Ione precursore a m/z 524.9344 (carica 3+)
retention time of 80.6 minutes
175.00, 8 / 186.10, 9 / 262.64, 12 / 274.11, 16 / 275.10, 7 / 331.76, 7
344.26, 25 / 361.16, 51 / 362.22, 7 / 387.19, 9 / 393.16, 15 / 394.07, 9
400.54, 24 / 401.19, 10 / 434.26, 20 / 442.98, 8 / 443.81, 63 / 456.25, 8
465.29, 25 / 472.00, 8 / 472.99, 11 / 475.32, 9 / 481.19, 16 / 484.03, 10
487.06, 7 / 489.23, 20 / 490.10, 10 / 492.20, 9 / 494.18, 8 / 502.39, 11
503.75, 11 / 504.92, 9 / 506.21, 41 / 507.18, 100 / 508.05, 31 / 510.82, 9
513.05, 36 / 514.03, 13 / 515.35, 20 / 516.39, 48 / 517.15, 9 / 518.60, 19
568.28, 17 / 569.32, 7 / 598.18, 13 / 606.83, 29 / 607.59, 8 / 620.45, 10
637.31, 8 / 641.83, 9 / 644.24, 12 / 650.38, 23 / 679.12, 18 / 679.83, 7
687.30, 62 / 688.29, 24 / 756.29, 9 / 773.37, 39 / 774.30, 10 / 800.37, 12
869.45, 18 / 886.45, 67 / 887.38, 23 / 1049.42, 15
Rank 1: DTNSLLELYYSVR [confident]
PTMs: none
Formula: C70H109N17O24
Monoisotopic mass: 1571.7831 Da
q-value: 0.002
Neutral mass: 1571.781 Da
Residues whose order the peaks leave open: D1-T2, N3-L6
Peak labels: 175.00 y1, 274.11 y2, 361.16 y3, 262.64 y4^2, 687.30 y5, 800.37 y6, 400.54 y6^2, 465.29 y7^2, 679.12 y11^2, 644.24 b6, 773.37 b7, 387.19 b7^2, 886.45 b8, 443.81 b8^2, 1049.42 b9, 606.83 b10^2, 650.38 b11^2, 506.21 y4-H2O, 507.18 y4-NH3, 456.25 y7-H2O^2, 516.39 b9-H2O^2, 362.22 y3 13C, 508.05 y4-NH3 13C, 688.29 y5 13C, 774.30 b7 13C, 887.38 b8 13C

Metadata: The protease here was trypsin. Fragmentation technique: CID. Fragment masses are of low resolution, good to about 0.5 m/z.